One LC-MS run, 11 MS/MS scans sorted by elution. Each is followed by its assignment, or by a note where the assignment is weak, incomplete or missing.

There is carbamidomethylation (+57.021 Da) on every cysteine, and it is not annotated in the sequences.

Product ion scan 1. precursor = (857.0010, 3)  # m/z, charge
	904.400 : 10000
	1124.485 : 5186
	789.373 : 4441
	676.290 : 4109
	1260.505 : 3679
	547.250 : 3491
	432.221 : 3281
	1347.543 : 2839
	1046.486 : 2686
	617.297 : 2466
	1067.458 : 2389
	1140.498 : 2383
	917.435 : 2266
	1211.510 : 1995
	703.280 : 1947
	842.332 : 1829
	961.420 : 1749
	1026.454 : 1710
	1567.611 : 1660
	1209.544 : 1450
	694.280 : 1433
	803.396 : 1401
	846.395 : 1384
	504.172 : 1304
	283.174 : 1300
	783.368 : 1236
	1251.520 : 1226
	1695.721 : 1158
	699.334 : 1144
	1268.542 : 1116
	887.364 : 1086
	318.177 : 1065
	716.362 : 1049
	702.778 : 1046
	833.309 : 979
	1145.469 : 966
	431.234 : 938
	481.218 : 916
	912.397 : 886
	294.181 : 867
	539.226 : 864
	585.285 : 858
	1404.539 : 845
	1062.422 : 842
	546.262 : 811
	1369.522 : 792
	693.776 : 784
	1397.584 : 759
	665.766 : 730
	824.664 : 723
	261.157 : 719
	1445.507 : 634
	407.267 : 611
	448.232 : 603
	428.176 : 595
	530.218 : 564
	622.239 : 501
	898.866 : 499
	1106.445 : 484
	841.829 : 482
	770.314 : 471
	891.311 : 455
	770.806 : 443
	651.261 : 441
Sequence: GPGVHHNFDDS[Phospho]DSGYDLEDNGNK - strong
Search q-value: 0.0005
Peaks accounted for: [(261.157, "y2"), (318.177, "y3"), (432.221, "y4"), (547.250, "y5"), (676.290, "y6"), (789.373, "y7"), (904.400, "y8"), (1067.458, "y9"), (1124.485, "y10"), (1211.510, "y11"), (448.232, "b5"), (585.285, "b6"), (699.334, "b7"), (846.395, "b8"), (961.420, "b9"), (481.218, "b9^2"), (622.239, "b11^2"), (1445.507, "b13"), (833.309, "b15^2"), (530.218, "y5-NH3"), (887.364, "y8-NH3"), (1145.469, "b11-H3PO4"), (1260.505, "b12-H3PO4"), (1347.543, "b13-H3PO4"), (1404.539, "b14-H3PO4"), (702.778, "b14-H3PO4^2"), (1567.611, "b15-H3PO4"), (841.829, "b16-H3PO4^2")]

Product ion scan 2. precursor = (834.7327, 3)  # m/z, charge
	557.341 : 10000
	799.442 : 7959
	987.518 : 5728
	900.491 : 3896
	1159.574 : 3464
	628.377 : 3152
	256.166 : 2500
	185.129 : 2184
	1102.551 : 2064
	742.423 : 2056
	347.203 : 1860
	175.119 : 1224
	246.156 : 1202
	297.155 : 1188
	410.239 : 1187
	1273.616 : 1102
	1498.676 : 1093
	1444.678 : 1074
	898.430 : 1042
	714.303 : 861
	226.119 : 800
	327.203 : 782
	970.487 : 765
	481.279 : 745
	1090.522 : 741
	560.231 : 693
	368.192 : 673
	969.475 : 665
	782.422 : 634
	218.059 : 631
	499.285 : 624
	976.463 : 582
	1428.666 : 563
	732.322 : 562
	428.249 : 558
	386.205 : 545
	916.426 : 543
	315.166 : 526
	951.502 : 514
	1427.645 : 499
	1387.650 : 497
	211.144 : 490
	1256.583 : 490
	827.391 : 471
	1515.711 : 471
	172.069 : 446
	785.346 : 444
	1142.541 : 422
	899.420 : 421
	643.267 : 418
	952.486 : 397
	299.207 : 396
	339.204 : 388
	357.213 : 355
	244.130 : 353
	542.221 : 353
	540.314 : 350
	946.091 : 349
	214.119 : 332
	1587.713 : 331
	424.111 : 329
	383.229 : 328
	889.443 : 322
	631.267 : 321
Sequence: IAAATAN[Deamidated]GSSAAAGNNGDSTGNAPLTAR - strong
Peaks accounted for: [(175.119, "y1"), (246.156, "y2"), (347.203, "y3"), (557.341, "y5"), (628.377, "y6"), (742.423, "y7"), (799.442, "y8"), (900.491, "y9"), (987.518, "y10"), (1102.551, "y11"), (1159.574, "y12"), (1273.616, "y13"), (1387.650, "y14"), (1444.678, "y15"), (1515.711, "y16"), (185.129, "b2"), (256.166, "b3"), (327.203, "b4"), (428.249, "b5"), (499.285, "b6"), (916.426, "b11"), (540.314, "y5-NH3"), (782.422, "y8-NH3"), (970.487, "y10-NH3"), (1142.541, "y12-NH3"), (1256.583, "y13-NH3"), (1427.645, "y15-NH3"), (1498.676, "y16-NH3"), (410.239, "b5-H2O"), (481.279, "b6-H2O"), (827.391, "b10-H2O"), (898.430, "b11-H2O"), (899.420, "b11-NH3"), (299.207, "a4"), (211.144, "internal PL"), (214.119, "internal AAA"), (226.119, "internal AAT-H2O"), (244.130, "internal AAT"), (315.166, "internal AAAT"), (383.229, "internal APLT")]

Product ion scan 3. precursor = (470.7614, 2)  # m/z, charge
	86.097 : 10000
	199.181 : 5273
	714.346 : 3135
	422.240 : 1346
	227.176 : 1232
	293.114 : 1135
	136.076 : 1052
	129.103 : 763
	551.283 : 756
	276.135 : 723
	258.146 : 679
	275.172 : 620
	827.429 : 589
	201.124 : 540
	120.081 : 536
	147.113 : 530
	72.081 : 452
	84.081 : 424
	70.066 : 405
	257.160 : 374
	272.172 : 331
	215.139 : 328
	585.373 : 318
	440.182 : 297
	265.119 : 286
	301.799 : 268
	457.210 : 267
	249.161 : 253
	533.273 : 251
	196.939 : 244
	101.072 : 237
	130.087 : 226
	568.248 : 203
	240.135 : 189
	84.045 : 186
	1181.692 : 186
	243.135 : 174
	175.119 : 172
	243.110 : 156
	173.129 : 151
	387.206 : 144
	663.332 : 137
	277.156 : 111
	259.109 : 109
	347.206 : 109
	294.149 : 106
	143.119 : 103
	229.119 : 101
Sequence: LLYEFQK - very strong
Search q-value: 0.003
Peaks accounted for: [(147.113, "y1"), (275.172, "y2"), (422.240, "y3"), (551.283, "y4"), (714.346, "y5"), (827.429, "y6"), (227.176, "b2"), (129.103, "y1-H2O"), (130.087, "y1-NH3"), (257.160, "y2-H2O"), (258.146, "y2-NH3"), (533.273, "y4-H2O"), (199.181, "a2"), (249.161, "internal LY-CO"), (265.119, "internal YE-CO"), (276.135, "internal FQ"), (277.156, "internal LY"), (293.114, "internal YE"), (440.182, "internal YEF"), (84.045, "immonium E-H2O"), (84.081, "immonium K-NH3"), (86.097, "immonium L/I"), (101.072, "immonium Q"), (120.081, "immonium F"), (136.076, "immonium Y")]

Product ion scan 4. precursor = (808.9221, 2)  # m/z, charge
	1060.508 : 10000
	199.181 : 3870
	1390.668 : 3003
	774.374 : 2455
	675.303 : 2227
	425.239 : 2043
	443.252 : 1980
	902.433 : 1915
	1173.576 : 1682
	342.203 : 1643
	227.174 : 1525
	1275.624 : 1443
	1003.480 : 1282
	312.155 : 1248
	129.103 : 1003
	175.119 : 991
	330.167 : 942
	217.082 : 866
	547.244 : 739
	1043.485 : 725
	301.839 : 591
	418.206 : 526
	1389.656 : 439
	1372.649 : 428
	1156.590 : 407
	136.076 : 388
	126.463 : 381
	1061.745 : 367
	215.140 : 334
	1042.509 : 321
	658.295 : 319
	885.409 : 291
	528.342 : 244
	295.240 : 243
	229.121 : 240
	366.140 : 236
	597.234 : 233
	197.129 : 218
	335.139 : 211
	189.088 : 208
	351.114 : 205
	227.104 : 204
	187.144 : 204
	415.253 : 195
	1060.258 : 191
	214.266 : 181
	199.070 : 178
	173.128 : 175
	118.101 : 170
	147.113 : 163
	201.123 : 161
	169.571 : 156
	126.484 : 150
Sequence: LIDTLGTQVQENER selected as M+1 - very strong
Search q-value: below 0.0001
Peaks accounted for: [(175.119, "y1"), (418.206, "y3"), (547.244, "y4"), (675.303, "y5"), (774.374, "y6"), (902.433, "y7"), (1003.480, "y8"), (1060.508, "y9"), (1173.576, "y10"), (1389.656, "y12"), (227.174, "b2"), (342.203, "b3"), (443.252, "b4"), (885.409, "y7-NH3"), (1042.509, "y9-H2O"), (1043.485, "y9-NH3"), (1372.649, "y12-NH3"), (425.239, "b4-H2O"), (199.181, "a2"), (415.253, "a4"), (187.144, "internal TL-CO"), (189.088, "internal DT-CO"), (197.129, "internal TL-H2O"), (199.070, "internal DT-H2O"), (215.140, "internal TL"), (217.082, "internal DT"), (312.155, "internal IDT-H2O"), (330.167, "internal IDT"), (1390.668, "y12 isotope")]

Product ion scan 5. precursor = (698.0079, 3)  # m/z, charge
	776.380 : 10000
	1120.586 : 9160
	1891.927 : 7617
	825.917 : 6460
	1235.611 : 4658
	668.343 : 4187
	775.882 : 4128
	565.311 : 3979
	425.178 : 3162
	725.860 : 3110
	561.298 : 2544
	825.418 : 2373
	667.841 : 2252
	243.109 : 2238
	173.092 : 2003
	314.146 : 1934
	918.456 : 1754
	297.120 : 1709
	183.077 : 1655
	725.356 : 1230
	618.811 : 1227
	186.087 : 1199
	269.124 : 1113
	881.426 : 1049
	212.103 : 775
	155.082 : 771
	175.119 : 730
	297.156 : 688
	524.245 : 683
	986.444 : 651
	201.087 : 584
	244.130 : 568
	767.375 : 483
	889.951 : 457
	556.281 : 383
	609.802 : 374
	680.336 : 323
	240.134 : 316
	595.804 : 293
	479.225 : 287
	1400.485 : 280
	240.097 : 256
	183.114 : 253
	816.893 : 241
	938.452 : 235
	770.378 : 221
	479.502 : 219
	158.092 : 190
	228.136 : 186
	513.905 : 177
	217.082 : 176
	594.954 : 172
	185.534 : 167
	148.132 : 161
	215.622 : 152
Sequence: EAGGQVTDVN[Deamidated]GNRLDFSVGR - strong / EAGGQVTDVNGN[Deamidated]RLDFSVGR - very weak
The peaks do not settle the modification site.
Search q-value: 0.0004
Peaks accounted for for the first candidate: [(175.119, "y1"), (565.311, "y5"), (680.336, "y6"), (1120.586, "y10"), (1235.611, "y11"), (667.841, "y12^2"), (725.356, "y13^2"), (775.882, "y14^2"), (825.418, "y15^2"), (1891.927, "y18"), (201.087, "b2"), (158.092, "y1-NH3"), (609.802, "y11-NH3^2"), (767.375, "y14-NH3^2"), (183.077, "b2-H2O"), (240.097, "b3-H2O"), (297.120, "b4-H2O"), (425.178, "b5-H2O"), (524.245, "b6-H2O"), (173.092, "a2"), (186.087, "internal GQ"), (217.082, "internal TD"), (228.136, "internal QV"), (243.109, "internal GGQ"), (244.130, "internal SVG"), (314.146, "internal AGGQ")]

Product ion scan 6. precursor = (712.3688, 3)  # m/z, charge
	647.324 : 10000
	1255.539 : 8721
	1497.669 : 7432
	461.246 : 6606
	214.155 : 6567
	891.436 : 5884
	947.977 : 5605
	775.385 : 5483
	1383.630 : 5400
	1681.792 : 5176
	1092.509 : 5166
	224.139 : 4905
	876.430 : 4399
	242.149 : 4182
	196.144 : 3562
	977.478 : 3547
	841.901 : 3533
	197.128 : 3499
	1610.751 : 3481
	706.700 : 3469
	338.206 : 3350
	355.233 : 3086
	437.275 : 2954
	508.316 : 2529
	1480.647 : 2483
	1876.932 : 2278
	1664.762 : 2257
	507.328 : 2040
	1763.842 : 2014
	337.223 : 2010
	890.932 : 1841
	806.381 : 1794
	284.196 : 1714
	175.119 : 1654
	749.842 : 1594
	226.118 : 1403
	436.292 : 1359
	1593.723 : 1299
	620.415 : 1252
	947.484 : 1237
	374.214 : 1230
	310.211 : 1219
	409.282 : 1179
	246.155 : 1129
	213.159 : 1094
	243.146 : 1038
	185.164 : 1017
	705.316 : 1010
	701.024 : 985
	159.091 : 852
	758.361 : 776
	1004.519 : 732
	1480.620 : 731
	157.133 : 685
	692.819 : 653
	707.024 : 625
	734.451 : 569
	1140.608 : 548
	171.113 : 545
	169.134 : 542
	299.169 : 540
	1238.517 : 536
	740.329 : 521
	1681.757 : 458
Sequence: QLIVAINKM[Dioxidation]DTTQWSQAR - strong
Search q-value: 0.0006
Peaks accounted for: [(175.119, "y1"), (246.155, "y2"), (374.214, "y3"), (461.246, "y4"), (647.324, "y5"), (775.385, "y6"), (876.430, "y7"), (977.478, "y8"), (1092.509, "y9"), (1255.539, "y10"), (1383.630, "y11"), (1497.669, "y12"), (1610.751, "y13"), (1681.792, "y14"), (890.932, "y15^2"), (947.484, "y16^2"), (242.149, "b2"), (355.233, "b3"), (758.361, "y6-NH3"), (1238.517, "y10-NH3"), (1480.647, "y12-NH3"), (740.329, "y12-H2O^2"), (1593.723, "y13-NH3"), (1664.762, "y14-NH3"), (1763.842, "y15-NH3"), (1876.932, "y16-NH3"), (224.139, "b2-H2O"), (337.223, "b3-H2O"), (338.206, "b3-NH3"), (436.292, "b4-H2O"), (437.275, "b4-NH3"), (507.328, "b5-H2O"), (508.316, "b5-NH3"), (620.415, "b6-H2O"), (734.451, "b7-H2O"), (1140.608, "b10-H2O"), (214.155, "a2"), (171.113, "internal VA"), (185.164, "internal IV-CO"), (213.159, "internal IV"), (243.146, "internal NK"), (284.196, "internal IVA"), (299.169, "internal AIN"), (159.091, "immonium W")]

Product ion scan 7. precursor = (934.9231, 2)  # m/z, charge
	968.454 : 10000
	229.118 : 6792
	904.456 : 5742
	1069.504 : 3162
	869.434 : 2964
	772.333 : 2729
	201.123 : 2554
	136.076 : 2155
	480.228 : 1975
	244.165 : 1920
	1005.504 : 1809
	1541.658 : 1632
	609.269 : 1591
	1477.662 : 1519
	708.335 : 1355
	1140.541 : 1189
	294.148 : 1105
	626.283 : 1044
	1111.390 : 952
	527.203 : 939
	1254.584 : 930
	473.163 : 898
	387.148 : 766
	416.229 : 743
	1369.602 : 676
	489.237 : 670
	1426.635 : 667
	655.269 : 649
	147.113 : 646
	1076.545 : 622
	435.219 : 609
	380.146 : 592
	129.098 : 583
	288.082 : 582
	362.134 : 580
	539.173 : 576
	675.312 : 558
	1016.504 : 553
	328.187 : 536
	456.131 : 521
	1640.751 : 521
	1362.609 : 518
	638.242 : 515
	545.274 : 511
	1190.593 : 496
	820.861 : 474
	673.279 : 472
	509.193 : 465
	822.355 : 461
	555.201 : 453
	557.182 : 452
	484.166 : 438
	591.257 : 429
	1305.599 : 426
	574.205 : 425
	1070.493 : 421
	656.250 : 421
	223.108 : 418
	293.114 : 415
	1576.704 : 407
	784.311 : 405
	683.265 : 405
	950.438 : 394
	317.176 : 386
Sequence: VEVN[Deamidated]GDNATPVYEWM[Oxidation]K - very strong
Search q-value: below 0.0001
Peaks accounted for: [(147.113, "y1"), (294.148, "y2"), (480.228, "y3"), (609.269, "y4"), (772.333, "y5"), (968.454, "y7"), (1069.504, "y8"), (1140.541, "y9"), (1254.584, "y10"), (1369.602, "y11"), (1426.635, "y12"), (1541.658, "y13"), (820.861, "y14^2"), (229.118, "b2"), (328.187, "b3"), (416.229, "y3-CH4SO"), (545.274, "y4-CH4SO"), (591.257, "y4-H2O"), (708.335, "y5-CH4SO"), (904.456, "y7-CH4SO"), (950.438, "y7-H2O"), (1005.504, "y8-CH4SO"), (1076.545, "y9-CH4SO"), (1477.662, "y13-CH4SO"), (201.123, "a2"), (288.082, "internal N[Deamidated]GD"), (293.114, "internal YE"), (387.148, "internal VN[Deamidated]GD"), (489.237, "internal PVYE"), (675.312, "internal PVYEW"), (136.076, "immonium Y")]

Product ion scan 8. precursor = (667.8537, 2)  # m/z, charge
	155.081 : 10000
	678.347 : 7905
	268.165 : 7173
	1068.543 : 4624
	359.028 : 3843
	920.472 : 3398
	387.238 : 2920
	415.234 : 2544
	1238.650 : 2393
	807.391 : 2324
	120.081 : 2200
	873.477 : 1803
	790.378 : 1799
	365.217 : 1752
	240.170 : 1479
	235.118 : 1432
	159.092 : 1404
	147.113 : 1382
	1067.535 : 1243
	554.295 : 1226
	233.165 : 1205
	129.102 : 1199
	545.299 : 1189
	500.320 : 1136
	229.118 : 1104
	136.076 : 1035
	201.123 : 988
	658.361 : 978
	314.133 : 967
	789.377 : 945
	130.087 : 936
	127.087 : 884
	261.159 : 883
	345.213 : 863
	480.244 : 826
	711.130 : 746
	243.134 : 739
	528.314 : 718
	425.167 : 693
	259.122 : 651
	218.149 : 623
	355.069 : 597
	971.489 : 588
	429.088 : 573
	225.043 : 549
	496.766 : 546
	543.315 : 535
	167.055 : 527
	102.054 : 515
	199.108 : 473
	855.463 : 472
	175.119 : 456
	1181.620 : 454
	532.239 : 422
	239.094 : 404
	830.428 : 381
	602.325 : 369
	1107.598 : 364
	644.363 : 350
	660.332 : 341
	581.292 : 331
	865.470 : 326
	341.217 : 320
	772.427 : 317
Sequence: PGLFLEPTDFAK - very strong
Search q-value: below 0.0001
Peaks accounted for: [(147.113, "y1"), (218.149, "y2"), (365.217, "y3"), (480.244, "y4"), (581.292, "y5"), (678.347, "y6"), (807.391, "y7"), (920.472, "y8"), (1067.535, "y9"), (155.081, "b2"), (268.165, "b3"), (415.234, "b4"), (528.314, "b5"), (855.463, "b8"), (129.102, "y1-H2O"), (130.087, "y1-NH3"), (201.123, "y2-NH3"), (660.332, "y6-H2O"), (789.377, "y7-H2O"), (127.087, "a2"), (240.170, "a3"), (387.238, "a4"), (500.320, "a5"), (199.108, "internal PT"), (233.165, "internal LF-CO"), (243.134, "internal LE"), (261.159, "internal LF"), (314.133, "internal PTD"), (532.239, "internal PTDFA"), (102.054, "immonium E"), (120.081, "immonium F")]

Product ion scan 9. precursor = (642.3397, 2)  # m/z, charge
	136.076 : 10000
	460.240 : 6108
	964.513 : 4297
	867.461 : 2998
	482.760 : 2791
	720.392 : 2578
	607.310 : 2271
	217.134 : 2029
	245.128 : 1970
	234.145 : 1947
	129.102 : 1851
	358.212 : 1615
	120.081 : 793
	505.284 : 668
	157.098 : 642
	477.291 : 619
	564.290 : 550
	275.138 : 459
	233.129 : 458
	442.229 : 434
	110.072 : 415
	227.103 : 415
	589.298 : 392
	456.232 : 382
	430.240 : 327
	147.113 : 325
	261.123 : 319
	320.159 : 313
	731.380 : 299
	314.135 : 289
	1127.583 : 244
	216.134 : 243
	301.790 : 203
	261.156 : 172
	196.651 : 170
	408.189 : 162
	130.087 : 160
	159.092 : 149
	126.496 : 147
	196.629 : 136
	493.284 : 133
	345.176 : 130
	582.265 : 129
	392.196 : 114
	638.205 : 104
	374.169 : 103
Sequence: GVYPFLFPESK - very strong
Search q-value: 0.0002
Peaks accounted for: [(147.113, "y1"), (234.145, "y2"), (460.240, "y4"), (607.310, "y5"), (720.392, "y6"), (867.461, "y7"), (964.513, "y8"), (482.760, "y8^2"), (1127.583, "y9"), (157.098, "b2"), (320.159, "b3"), (130.087, "y1-NH3"), (216.134, "y2-H2O"), (345.176, "y3-H2O"), (442.229, "y4-H2O"), (589.298, "y5-H2O"), (129.102, "a2"), (217.134, "internal PF-CO"), (227.103, "internal PE"), (233.129, "internal YP-CO"), (245.128, "internal PF"), (261.123, "internal YP"), (314.135, "internal PES"), (358.212, "internal PFL"), (374.169, "internal FPE"), (408.189, "internal YPF"), (505.284, "internal PFLF"), (731.380, "internal PFLFPE"), (120.081, "immonium F"), (136.076, "immonium Y")]

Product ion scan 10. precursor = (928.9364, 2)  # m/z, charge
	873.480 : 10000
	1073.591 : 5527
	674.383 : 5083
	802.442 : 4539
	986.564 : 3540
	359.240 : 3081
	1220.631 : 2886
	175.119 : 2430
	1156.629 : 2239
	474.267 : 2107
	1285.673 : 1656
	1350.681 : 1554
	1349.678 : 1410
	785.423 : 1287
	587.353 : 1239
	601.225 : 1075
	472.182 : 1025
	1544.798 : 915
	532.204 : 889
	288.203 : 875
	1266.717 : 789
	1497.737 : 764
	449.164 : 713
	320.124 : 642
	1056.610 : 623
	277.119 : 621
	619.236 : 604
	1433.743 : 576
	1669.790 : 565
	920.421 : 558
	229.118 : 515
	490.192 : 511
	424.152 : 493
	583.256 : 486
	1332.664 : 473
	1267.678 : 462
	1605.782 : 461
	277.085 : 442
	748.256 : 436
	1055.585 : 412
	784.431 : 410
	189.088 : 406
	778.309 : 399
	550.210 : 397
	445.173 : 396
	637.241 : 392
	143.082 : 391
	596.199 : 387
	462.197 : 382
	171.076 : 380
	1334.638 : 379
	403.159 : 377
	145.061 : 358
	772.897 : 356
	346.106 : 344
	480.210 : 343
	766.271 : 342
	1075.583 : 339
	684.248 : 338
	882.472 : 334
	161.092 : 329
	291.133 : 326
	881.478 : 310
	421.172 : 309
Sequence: STN[Deamidated]GFEM[Oxidation]SLAQSLDAIR - strong
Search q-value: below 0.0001
Peaks accounted for: [(175.119, "y1"), (288.203, "y2"), (359.240, "y3"), (474.267, "y4"), (587.353, "y5"), (674.383, "y6"), (802.442, "y7"), (873.480, "y8"), (986.564, "y9"), (1073.591, "y10"), (1220.631, "y11"), (1349.678, "y12"), (189.088, "b2"), (637.241, "b6"), (784.431, "y7-H2O"), (785.423, "y7-NH3"), (1055.585, "y10-H2O"), (1156.629, "y11-CH4SO"), (1285.673, "y12-CH4SO"), (171.076, "b2-H2O"), (490.192, "b5-H2O"), (619.236, "b6-H2O"), (766.271, "b7-H2O"), (161.092, "a2"), (920.421, "precursor-NH3^2"), (229.118, "internal LD"), (277.085, "internal EM[Oxidation]"), (277.119, "internal FE"), (320.124, "internal N[Deamidated]GF"), (421.172, "internal TN[Deamidated]GF"), (424.152, "internal FEM[Oxidation]"), (449.164, "internal N[Deamidated]GFE"), (1350.681, "y12 isotope")]

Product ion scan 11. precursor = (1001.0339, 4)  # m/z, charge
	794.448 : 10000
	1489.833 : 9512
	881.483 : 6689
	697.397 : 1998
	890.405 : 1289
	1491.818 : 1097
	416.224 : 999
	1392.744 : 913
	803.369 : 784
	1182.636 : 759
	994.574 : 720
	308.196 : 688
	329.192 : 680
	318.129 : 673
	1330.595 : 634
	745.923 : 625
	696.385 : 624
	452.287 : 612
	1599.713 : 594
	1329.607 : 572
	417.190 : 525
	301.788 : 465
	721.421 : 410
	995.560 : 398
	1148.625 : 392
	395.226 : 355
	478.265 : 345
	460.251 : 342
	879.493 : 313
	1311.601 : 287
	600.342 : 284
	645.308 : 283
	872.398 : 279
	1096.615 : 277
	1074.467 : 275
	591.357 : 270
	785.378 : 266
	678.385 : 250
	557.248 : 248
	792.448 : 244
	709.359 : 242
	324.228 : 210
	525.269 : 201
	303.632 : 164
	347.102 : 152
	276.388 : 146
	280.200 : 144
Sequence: MWVVESASPSPSAP[Oxidation]ATPLLQASSSLPPLSTLSPPAISPGR selected as M+1 - weak / MWVVESASPSPSAPATP[Oxidation]LLQASSSLPPLSTLSPPAISPGR selected as M+1 - weak
The peaks do not settle the modification site.
Peaks accounted for for the first candidate: [(329.192, "y3"), (416.224, "y4"), (600.342, "y6"), (697.397, "y7"), (794.448, "y8"), (881.483, "y9"), (994.574, "y10"), (1182.636, "y12"), (1489.833, "y15"), (318.129, "b2"), (417.190, "b3"), (645.308, "b5"), (803.369, "b7"), (890.405, "b8"), (1329.607, "b13"), (872.398, "b8-H2O"), (1311.601, "b13-H2O"), (308.196, "internal LPP"), (324.228, "internal PLL"), (395.226, "internal SLPP"), (452.287, "internal PLLQ")]

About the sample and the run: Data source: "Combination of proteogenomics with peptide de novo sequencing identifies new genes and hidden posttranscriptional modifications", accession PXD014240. The sample under study is from Sordaria macrospora. Conditions of this sample: strain: R19027 (wild type); genotype: wild type; genome: PRJNA391581; material: mycelium; time: 7 days; medium: BMM liquid medium; method: trypsin digestion, pH 8. Peptides were generated by digestion with trypsin.